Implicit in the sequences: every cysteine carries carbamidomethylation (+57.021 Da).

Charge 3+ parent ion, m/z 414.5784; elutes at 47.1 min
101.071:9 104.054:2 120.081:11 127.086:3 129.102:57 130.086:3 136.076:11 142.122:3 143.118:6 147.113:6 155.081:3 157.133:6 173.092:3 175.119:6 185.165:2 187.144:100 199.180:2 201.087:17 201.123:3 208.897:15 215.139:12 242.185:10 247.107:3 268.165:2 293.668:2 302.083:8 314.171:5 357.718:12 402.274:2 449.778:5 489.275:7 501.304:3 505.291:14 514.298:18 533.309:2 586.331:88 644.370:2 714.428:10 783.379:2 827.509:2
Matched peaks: y1 175.12; y5 489.28; y6 586.33; y6^2+ 293.67; y7 714.43; y7^2+ 357.72; y8 827.51; y9^2+ 449.78; y10^2+ 514.30; b2 215.14; y10-18^2+ 505.29; a2 187.14; PG-28 internal 127.09; PG internal 155.08; EA-28 internal 173.09; EA internal 201.09; IS internal 201.12; IK internal 242.19; PGI internal 268.17; IEA internal 314.17
Best match: TIEAIKPGISGR (very strong, 99%)
Mods: none | Elemental formula: C54H96N16O17 | Error: -0.5 ppm | Backbone bonds with an ion: 7 of 11 | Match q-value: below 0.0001 | Measured neutral mass: 1240.713 Da

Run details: Label-free proteomics of water kefir lactic acid bacteria (Lactobacillus nagelii and Lactobacillus hordei) grown alone or in co-culture with Saccharomyces cerevisiae, to predict metabolic exchange between bacteria and yeast. Cultures were grown in water kefir medium for 10 h in triplicate; this dataset holds a single-culture L. hordei run. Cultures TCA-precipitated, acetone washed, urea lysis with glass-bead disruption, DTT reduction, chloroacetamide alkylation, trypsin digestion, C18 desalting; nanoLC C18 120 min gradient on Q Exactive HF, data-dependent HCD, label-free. Conditions of this sample: organism: Liquorilactobacillus hordei; strain: TMW 1.1822; material: whole culture cells; treatment: none (single culture); time: 10 hour; medium: water kefir medium. Digestion was done with trypsin. Recorded with HCD fragmentation (instrument: Q Exactive HF).